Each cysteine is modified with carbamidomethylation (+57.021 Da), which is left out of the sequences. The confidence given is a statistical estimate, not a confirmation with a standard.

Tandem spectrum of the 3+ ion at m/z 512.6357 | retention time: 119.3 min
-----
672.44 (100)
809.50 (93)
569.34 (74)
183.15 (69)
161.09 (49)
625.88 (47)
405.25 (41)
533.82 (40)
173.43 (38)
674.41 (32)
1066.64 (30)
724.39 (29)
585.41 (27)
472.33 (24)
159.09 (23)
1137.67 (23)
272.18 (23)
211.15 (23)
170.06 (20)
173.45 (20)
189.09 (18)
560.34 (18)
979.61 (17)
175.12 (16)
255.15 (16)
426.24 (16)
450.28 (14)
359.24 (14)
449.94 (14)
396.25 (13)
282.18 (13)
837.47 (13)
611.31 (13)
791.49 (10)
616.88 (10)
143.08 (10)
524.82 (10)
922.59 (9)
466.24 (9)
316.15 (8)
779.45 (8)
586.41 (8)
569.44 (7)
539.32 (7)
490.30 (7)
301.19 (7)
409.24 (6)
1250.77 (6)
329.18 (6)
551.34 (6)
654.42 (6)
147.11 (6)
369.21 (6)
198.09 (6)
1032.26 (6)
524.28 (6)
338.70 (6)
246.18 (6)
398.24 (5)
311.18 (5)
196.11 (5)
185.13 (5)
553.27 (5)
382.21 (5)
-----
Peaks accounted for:
y1 +R	175.12
y3 +AL	359.24
y4 +L	472.33
y5 +L	585.41
y6 +S	672.44
y7 +H	809.50
y7(2+)	405.25
y8 +I	922.59
y9 +G	979.61
y9(2+)	490.30
y10 +S	1066.64
y10(2+)	533.82
y11 +A	1137.67
y11(2+)	569.34
y12 +L	1250.77
y12(2+)	625.88
y13(2+) +P	674.41
y13(3+)	449.94
b2 +TS	189.09
y6-H2O	654.42
y7-H2O	791.49
y7-H2O(2+)	396.25
y10-H2O(2+)	524.82
y11-H2O(2+)	560.34
y12-H2O(2+)	616.88
a2	161.09
internal PL-CO	183.15
internal LA	185.13
internal PL	211.15
internal PLA	282.18
internal LASG	329.18
internal SPLA	369.21
internal PLASG	426.24
internal PLASGI	539.32
y13(3+) iso1	450.28
Assignment: TSPLASGIHSLLALR, near certain
Formula: C68H118N20O20
Calculated monoisotopic mass: 1534.8831 Da
Precursor mass error: +1.4 ppm
Bonds covered: 12 of 14
From protein: Cancer-associated gene 1 protein homolog (Cage1, Q5IR70)
Location: 619-633
Precursor neutral mass: 1534.885 Da
Residues whose order the peaks leave open: T1-S2, A13-L14

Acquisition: Taxonomy: Mus musculus. Immunoprecipitation of SLX/SLXL1 from mouse testis lysate followed by mass spectrometry. Testes from wild type, Slx knockout, Slxl1 knockout and double knockout males were compared to identify interacting proteins. The sample: material: testis lysate; treatment: SLX/SLXL1 antibody immunoprecipitation. Protease for the digest: trypsin. Which fragmentation method? HCD.